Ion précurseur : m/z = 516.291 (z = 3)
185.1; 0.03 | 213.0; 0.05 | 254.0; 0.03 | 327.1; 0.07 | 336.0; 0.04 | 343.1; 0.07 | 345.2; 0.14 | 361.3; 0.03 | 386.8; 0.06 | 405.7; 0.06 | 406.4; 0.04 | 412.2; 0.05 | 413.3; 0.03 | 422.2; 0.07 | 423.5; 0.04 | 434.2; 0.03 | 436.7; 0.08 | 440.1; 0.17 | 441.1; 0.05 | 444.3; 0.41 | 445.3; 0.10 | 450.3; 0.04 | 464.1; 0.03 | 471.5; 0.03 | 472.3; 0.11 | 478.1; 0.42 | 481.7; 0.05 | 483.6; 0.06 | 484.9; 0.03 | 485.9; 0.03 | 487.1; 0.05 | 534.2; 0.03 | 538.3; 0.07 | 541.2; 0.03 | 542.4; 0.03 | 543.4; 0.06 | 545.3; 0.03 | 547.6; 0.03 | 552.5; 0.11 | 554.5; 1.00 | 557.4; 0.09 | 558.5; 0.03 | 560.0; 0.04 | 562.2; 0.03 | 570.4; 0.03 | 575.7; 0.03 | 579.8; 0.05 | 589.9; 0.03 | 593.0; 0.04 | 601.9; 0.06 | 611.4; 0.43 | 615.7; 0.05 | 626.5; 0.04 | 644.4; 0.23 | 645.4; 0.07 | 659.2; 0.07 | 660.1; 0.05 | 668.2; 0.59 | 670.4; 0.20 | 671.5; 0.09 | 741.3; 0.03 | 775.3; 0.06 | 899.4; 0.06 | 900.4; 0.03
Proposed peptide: DPNLTYAKSLVARV [high, 99%]
Formula: C69H115N19O21; Backbone bonds with an ion: 10 of 13; Protein: Phosphoglucomutase (SPBC32F12.10, O74374); Protein positions: 253-266; Precursor neutral mass: 1545.851 Da; Order not shown by the fragments: Y6-A7, A12-V14
Ions assigned:
| m/z | ion |
|---|---|
| 345.2 | y3 |
| 444.3 | y4 |
| 557.4 | y5 |
| 644.4 | y6 |
| 386.8 | y7^2 |
| 554.5 | y10^2 |
| 611.4 | y11^2 |
| 668.2 | y12^2 |
| 478.1 | y13^3 |
| 213.0 | b2 |
| 327.1 | b3 |
| 541.2 | b5 |
| 775.3 | b7 |
| 552.5 | b10^2 |
| 185.1 | a2 |
| 445.3 | y4 isotope |
| 558.5 | y5 isotope |
| 645.4 | y6 isotope |

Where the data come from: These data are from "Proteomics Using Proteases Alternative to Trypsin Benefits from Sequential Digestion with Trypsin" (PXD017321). The sample is from Schizosaccharomyces pombe OY26. Sample conditions: strain: oy26; material: whole cell lysate; extract: in-gel digest with AspN. The proteins had been digested by Asp-N. Peptides were fragmented with CID and the spectra were recorded on LTQ Orbitrap Elite. Fragment masses are of low resolution, good to about 0.5 m/z.